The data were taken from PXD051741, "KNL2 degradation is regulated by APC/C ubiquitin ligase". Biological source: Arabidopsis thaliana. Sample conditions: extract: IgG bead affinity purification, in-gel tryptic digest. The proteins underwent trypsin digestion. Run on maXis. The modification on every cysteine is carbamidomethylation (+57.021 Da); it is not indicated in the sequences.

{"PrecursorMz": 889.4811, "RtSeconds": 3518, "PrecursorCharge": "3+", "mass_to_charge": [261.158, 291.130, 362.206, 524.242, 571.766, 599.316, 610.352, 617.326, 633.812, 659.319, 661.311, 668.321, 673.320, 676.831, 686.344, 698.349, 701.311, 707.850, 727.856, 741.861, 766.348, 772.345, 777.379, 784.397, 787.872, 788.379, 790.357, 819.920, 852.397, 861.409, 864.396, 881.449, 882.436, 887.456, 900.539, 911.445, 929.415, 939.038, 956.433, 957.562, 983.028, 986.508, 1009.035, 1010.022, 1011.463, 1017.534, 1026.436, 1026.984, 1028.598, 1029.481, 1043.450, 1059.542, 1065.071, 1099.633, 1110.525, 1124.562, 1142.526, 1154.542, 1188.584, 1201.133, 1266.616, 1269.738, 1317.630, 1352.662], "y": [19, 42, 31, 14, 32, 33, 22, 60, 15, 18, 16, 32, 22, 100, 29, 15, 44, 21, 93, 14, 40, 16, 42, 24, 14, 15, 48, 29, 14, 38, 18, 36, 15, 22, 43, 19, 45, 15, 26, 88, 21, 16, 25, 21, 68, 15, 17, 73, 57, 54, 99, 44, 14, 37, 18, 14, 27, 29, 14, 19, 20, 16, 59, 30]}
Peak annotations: y9 957.562, b12-18 1011.463, y10 1028.598, b12 1029.481, b9 790.357, y8 900.539, y11 1099.633, y13 1269.738, b9-18 772.345, b8 661.311, y20^2 939.038
Candidates:
- VAGSSTSAEPAAPASLGLAAGPTILETVK, probable
Modified residues: none; Elemental formula: C116H196N30O41; Calculated monoisotopic mass: 2665.4174 Da; Precursor mass error: +1.5 ppm; Backbone bonds with an ion: 8 of 28